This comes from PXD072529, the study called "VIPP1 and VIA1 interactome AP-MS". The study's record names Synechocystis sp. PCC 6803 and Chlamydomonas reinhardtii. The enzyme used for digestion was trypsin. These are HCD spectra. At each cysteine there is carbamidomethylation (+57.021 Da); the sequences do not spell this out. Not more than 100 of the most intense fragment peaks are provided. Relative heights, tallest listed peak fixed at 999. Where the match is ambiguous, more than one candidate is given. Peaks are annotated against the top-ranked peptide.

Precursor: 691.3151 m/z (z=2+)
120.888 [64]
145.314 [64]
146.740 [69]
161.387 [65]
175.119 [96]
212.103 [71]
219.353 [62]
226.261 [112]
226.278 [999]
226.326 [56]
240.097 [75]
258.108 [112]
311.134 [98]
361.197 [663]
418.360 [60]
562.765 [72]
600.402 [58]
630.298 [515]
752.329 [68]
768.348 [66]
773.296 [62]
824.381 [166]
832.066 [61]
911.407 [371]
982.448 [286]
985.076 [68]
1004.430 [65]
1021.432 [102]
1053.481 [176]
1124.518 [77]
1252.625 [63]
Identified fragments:
| m/z | ion |
|---|---|
| 175.119 | y1 |
| 361.197 | y2 |
| 630.298 | y5 |
| 824.381 | y7 |
| 911.407 | y8 |
| 982.448 | y9 |
| 1053.481 | y10 |
| 1124.518 | y11 |
| 562.765 | y11²⁺ |
| 258.108 | b3 |
| 752.329 | b9 |
| 1021.432 | b12 |
| 240.097 | b3-H2O |
| 311.134 | b4-H2O |
Top candidate: EGAAAASGHPGDWR (almost certain, 99%)
PTMs: none | Theoretical neutral mass: 1380.6171 Da | Mass error: -1.0 ppm | Intensity explained: 58% | Bonds covered: 8 of 13 | Cleavage: one end was not made by the enzyme | Order not shown by the fragments: E1-A3, G8-H9, P10-D12